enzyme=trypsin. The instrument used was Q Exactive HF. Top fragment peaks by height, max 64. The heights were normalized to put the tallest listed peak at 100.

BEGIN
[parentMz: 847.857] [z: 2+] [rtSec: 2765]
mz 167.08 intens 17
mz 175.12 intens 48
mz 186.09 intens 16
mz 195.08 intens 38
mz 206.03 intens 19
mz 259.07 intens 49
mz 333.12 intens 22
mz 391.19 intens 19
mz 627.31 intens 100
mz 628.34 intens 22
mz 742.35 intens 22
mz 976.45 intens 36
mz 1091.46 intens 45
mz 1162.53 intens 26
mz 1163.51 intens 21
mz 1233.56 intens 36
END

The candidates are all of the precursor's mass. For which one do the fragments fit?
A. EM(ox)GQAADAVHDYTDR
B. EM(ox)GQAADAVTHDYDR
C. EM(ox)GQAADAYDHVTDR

Option: C; peptide: EM(ox)GQAADAYDHVTDR.

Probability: 99%
Identified fragments: y1 (175.12) | y3 (391.19) | y5 (627.31) | y6 (742.35) | y8 (976.45) | y9 (1091.46) | y10 (1162.53) | y11 (1233.56) | b2-H2O (259.07) | GQ internal (186.09)